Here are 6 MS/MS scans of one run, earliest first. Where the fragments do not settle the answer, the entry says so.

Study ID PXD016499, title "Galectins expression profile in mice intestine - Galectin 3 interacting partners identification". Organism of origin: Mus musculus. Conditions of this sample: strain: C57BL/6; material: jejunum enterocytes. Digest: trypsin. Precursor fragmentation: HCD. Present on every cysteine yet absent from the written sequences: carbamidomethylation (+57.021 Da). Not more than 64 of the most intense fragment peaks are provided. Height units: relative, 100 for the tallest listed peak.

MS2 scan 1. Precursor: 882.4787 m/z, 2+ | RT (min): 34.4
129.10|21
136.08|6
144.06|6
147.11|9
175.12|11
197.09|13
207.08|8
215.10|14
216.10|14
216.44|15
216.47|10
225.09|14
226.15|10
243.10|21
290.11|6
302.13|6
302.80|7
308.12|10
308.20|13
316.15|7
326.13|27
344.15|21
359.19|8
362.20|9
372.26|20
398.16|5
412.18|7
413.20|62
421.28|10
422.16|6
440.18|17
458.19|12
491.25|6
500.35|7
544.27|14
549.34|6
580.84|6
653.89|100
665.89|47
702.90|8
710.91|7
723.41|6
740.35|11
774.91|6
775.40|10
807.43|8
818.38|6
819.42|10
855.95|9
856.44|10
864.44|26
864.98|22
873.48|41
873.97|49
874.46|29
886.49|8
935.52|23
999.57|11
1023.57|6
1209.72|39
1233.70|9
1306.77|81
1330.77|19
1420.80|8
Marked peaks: 147.11 (y1), 372.26 (y3), 500.35 (y4), 886.49 (y7), 999.57 (y8), 1209.72 (y10), 1306.77 (y11), 653.89 (y11^2), 1420.80 (y12), 710.91 (y12^2), 243.10 (b2), 344.15 (b3), 458.19 (b4), 129.10 (y1-H2O), 225.09 (b2-H2O), 326.13 (b3-H2O), 440.18 (b4-H2O), 144.06 (a1), 215.10 (a2), 316.15 (a3), 873.48 (parent-H2O^2), 873.97 (parent-NH3^2), 216.10 (TN internal), 226.15 (KP internal), 308.20 (PPI internal), 421.28 (PPII internal), 549.34 (PPIIQ internal)
Rank 1: (ac)-EATNPPIIQEEKPKK [fair, 65%]
Measured neutral mass: 1762.943 Da

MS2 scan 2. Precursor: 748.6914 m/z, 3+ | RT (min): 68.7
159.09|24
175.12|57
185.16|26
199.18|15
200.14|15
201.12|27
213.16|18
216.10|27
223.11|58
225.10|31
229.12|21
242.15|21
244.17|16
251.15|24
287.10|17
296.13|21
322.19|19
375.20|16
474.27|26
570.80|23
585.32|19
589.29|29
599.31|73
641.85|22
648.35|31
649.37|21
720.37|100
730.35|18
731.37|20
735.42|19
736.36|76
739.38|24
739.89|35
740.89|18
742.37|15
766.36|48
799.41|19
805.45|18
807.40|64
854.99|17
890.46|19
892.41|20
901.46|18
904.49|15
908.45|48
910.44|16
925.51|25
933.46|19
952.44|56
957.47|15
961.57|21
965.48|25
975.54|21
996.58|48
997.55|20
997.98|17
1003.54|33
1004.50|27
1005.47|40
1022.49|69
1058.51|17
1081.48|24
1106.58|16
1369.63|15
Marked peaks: 175.12 (y1), 766.36 (y6), 952.44 (y7), 1081.48 (y8), 933.46 (y15^2), 648.35 (b5), 901.46 (y15-CH4SO^2), 223.11 (a2), 159.09 (W immonium)
Rank 1: SYQLRPGTM(ox)IEWGNYWAR [speculative, 20%]; or SYQLRP(ox)GTMIEWGNYWAR [speculative, 20%]
Measured neutral mass: 2243.052 Da

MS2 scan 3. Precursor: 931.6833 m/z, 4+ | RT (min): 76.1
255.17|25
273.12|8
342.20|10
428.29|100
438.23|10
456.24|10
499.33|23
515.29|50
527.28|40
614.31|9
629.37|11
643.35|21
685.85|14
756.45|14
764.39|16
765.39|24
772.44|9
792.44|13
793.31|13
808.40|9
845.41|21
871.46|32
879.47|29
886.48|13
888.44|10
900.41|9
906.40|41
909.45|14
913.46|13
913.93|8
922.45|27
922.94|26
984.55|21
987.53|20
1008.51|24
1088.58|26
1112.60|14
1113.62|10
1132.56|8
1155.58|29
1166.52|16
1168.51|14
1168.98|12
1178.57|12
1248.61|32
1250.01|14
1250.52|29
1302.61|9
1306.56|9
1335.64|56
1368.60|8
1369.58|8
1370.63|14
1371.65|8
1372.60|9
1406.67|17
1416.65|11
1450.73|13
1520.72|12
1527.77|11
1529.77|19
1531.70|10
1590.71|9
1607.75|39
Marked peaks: 515.29 (y5), 643.35 (y6), 871.46 (y8), 984.55 (y9), 1112.60 (y10), 1178.57 (y20^2), 793.31 (b8), 906.40 (b9), 1166.52 (b11), 1368.60 (b12), 1168.51 (b20^2), 1250.01 (b21^2), 1306.56 (b22^2), 342.20 (LDI internal)
Rank 1: HGNPNSEGLPYW(ox)PVM(ox)DHDEQYLQLDIQPSVGR [speculative, 30%]; or HGNPNSEGLPYW(ox)PVMDH(ox)DEQYLQLDIQPSVGR [speculative, 5%]
Measured neutral mass: 3722.704 Da

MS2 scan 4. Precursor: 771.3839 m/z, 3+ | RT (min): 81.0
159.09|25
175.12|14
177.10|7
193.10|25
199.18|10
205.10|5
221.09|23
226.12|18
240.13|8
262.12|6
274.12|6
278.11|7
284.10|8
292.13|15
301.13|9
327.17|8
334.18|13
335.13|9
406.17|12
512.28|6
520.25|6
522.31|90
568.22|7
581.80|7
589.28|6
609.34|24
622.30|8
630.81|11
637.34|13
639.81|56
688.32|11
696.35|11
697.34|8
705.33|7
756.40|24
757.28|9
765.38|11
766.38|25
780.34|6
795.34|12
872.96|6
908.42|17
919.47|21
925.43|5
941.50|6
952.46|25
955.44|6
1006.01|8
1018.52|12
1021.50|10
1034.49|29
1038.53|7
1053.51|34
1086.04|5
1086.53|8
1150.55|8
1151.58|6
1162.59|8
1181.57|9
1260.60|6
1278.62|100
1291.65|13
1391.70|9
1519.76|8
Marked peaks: 175.12 (y1), 609.34 (y5), 756.40 (y6), 919.47 (y7), 1034.49 (y8), 1162.59 (y9), 581.80 (y9^2), 872.96 (y14^2), 941.50 (y15^2), 1006.01 (y16^2), 1086.04 (y17^2), 568.22 (b4), 795.34 (b6), 908.42 (b7), 1021.50 (b8), 1150.55 (b9), 697.34 (b11^2), 284.10 (b2-H2O), 274.12 (a2), 765.38 (parent-H2O^3)
Rank 1: (ac)-VCEHLNLLEKDYFGLTYR [fair, 80%]
Measured neutral mass: 2311.130 Da

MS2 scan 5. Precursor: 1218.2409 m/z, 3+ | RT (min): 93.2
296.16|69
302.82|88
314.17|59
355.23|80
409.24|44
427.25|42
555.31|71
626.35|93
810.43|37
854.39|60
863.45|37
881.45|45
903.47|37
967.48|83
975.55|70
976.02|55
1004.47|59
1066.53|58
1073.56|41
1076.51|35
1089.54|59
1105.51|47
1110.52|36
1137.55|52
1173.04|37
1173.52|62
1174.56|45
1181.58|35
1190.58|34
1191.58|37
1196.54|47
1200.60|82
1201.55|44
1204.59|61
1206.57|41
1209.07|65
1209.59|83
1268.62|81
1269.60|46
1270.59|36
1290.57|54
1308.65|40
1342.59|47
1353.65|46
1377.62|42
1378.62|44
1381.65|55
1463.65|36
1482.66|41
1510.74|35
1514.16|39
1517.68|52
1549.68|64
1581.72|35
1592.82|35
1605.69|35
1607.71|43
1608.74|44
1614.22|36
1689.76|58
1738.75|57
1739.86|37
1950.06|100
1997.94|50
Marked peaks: 854.39 (y6), 967.48 (y7), 1066.53 (y8), 1268.62 (y10), 1510.74 (y12), 1739.86 (y15), 1173.04 (y20^2), 1377.62 (y25^2), 1463.65 (y27^2), 1514.16 (y28^2), 1549.68 (y29^2), 314.17 (b3), 427.25 (b4), 555.31 (b5), 626.35 (b6), 1308.65 (b14), 296.16 (b3-H2O), 409.24 (b4-H2O), 810.43 (b8-H2O)
Rank 1: (+26)-ISSIQATTAAGSGHPTSCCSAAEIMAVLFFHTM(ox)R [speculative, 35%]; or (+26)-ISSIQATTAAGSGHPTSCCSAAEIMAVLFFH(ox)TMR [speculative, 5%]
Measured neutral mass: 3651.701 Da

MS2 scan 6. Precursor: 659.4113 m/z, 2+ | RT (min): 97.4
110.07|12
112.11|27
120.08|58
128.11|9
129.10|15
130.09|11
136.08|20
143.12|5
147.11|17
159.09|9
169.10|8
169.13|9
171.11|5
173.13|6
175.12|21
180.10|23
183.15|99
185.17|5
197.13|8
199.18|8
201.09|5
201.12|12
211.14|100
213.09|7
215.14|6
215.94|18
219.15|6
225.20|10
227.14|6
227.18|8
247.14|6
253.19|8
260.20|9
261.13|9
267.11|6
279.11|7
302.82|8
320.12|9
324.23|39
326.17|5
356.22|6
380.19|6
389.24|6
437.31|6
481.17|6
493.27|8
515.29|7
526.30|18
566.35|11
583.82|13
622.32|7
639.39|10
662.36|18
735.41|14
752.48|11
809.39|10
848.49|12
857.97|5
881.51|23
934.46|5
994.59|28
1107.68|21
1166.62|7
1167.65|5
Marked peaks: 147.11 (y1), 260.20 (y2), 389.24 (y3), 526.30 (y4), 639.39 (y5), 881.51 (y7), 994.59 (y8), 1107.68 (y9), 211.14 (b2), 324.23 (b3), 437.31 (b4), 566.35 (b5), 129.10 (y1-H2O), 130.09 (y1-NH3), 183.15 (a2), 199.18 (LL-CO internal), 227.18 (LL internal), 267.11 (HE internal), 356.22 (LLE internal), 380.19 (LHE internal), 493.27 (EILH internal), 110.07 (H immonium)
Rank 1: (+26)-ALLLEILHEIK [good, 85%]
Modified residues: an acetaldehyde adduct on the N-terminus
Measured neutral mass: 1316.808 Da
Order taken from the database: A1-L2